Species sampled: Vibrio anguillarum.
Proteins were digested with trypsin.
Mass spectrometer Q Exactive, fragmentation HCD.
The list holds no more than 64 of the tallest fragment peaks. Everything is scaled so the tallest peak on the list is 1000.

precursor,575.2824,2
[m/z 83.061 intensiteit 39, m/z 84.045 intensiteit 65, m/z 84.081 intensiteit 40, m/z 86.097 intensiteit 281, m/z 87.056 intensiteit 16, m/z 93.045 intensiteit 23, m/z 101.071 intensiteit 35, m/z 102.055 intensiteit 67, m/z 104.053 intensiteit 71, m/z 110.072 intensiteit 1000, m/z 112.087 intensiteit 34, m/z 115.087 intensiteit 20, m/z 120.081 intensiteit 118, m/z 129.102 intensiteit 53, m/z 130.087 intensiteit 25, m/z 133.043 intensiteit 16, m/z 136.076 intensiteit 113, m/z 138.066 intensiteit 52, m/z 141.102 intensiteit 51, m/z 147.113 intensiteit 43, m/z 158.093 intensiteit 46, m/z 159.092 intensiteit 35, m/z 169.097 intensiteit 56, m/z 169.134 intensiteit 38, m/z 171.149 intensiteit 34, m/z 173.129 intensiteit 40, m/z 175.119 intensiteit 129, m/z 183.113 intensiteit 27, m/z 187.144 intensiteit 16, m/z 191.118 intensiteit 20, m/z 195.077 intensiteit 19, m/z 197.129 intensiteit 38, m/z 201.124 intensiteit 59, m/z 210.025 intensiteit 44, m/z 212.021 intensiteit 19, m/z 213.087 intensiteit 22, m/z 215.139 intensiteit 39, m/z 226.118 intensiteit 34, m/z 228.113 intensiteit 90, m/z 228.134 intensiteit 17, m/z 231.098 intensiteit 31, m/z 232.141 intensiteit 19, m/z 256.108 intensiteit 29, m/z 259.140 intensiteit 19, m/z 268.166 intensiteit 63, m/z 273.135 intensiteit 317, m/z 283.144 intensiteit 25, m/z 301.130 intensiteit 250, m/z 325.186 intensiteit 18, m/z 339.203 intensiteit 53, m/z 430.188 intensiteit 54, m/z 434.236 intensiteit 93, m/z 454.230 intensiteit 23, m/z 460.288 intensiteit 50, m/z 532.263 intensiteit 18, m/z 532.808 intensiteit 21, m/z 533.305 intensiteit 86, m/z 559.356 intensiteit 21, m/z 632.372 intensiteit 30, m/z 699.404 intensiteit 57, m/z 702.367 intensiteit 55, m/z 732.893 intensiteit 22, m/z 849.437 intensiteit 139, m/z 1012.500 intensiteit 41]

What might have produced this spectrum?
HYFGINWGR
Conf.: confident, 99%
Other contenders: n/a

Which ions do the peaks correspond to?
86.097 [imm(L/I)] | 87.056 [imm(N)] | 110.072 [imm(H)] | 112.087 [imm(R-NH3)] | 120.081 [imm(F)] | 136.076 [imm(Y)] | 158.093 [y1-NH3] | 159.092 [imm(W)] | 175.119 [y1] | 228.134 [IN internal] | 232.141 [y2] | 273.135 [a2] | 301.130 [b2] | 430.188 [b3-H2O] | 532.263 [y4] | 702.367 [y6] | 849.437 [y7] | 1012.500 [y8]

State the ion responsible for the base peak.
m/z 110.072 is assigned as imm(H), that is, the immonium ion of histidine.

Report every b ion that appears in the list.
b2.

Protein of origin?
Proline--tRNA ligase (proS, A0AAW4B932), residues 369 to 377.

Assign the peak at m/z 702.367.
The ion y6 gives the peak at m/z 702.367; it corresponds to the last 6 residues (GINWGR), charge 1+.